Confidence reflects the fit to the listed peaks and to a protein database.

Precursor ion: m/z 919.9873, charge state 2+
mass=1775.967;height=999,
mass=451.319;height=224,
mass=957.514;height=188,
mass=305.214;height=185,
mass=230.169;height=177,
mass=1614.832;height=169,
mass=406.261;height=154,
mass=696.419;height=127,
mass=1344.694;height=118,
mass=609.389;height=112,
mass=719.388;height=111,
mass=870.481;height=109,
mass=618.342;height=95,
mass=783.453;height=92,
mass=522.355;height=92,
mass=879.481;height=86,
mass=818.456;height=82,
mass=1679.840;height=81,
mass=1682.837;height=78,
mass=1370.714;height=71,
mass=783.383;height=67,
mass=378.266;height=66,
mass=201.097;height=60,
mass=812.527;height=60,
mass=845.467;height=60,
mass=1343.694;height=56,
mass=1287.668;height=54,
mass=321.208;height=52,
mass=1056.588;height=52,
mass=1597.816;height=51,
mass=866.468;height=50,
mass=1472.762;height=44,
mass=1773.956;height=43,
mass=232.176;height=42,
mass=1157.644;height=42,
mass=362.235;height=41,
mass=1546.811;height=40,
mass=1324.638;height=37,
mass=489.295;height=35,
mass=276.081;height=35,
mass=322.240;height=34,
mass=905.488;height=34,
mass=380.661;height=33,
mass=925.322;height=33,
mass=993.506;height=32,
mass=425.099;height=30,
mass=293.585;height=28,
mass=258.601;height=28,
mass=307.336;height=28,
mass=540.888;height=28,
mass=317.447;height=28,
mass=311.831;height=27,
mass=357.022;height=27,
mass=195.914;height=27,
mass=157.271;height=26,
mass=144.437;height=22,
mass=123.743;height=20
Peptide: (tmtpro)-TM(ox)ETVSSSSSAK(tmtpro)
Probability: 99%
Alternative assignments: none in contention
Monoisotopic mass: 1837.9588 Da
Neutral mass: 1837.960 Da
Stretches of unproven order: M2-T4
Fragment matches:
m/z 305.214: intact tag
m/z 378.266: a1
m/z 406.261: b1
m/z 451.319: y1
m/z 489.295: b2-64
m/z 522.355: y2
m/z 609.389: y3
m/z 618.342: b3-64
m/z 696.419: y4
m/z 719.388: b4-64
m/z 783.383: b4
m/z 783.453: y5
m/z 818.456: b5-64
m/z 870.481: y6
m/z 905.488: b6-64
m/z 957.514: y7
m/z 1056.588: y8

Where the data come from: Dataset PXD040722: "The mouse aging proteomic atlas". Species sampled: Mus musculus. Experimental condition: strain: C57BL/6J; genotype: wild type; mixed in run: ages 6, 15, 24 and 30 months. Digest: trypsin. Instrument = Orbitrap Fusion Lumos.